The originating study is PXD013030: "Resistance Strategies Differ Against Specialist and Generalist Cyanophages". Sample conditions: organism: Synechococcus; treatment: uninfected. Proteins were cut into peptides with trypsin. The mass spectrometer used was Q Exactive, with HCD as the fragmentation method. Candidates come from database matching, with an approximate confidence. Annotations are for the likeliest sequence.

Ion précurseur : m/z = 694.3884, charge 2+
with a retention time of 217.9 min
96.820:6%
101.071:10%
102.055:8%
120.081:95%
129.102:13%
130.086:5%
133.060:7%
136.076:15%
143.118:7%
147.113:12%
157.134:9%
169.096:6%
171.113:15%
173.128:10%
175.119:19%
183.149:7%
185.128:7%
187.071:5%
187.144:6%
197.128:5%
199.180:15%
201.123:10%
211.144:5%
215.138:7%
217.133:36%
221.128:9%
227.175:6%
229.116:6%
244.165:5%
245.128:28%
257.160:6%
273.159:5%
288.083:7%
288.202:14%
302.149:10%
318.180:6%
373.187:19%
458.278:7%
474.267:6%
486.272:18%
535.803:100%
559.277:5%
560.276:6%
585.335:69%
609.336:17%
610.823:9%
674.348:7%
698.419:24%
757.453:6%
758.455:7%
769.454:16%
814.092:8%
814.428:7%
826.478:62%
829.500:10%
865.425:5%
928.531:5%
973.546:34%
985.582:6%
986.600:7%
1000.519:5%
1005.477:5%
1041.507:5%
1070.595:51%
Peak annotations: 175.119 -> y1 | 288.202 -> y2 | 585.335 -> y5 | 698.419 -> y6 | 769.454 -> y7 | 826.478 -> y8 | 973.546 -> y9 | 1070.595 -> y10 | 535.803 -> y10++ | 609.336 -> y11++ | 171.113 -> b2 | 318.180 -> b3 | 143.118 -> a2 | 157.134 -> internal AL-CO | 169.096 -> internal PA | 183.149 -> internal LP-CO | 185.128 -> internal AL | 211.144 -> internal LP | 217.133 -> internal FP-CO | 245.128 -> internal FP | 302.149 -> internal GFP | 373.187 -> internal PFGA | 486.272 -> internal PFGAL | 102.055 -> immonium E | 120.081 -> immonium F
Leading candidate: IGFPFGALPAELR (0.99)
PTMs: none
Chemical formula: C67H102N16O16
Calculated mass: 1386.7660 Da
Mass error: -2.7 ppm
Backbone bonds with an ion: 9 of 12
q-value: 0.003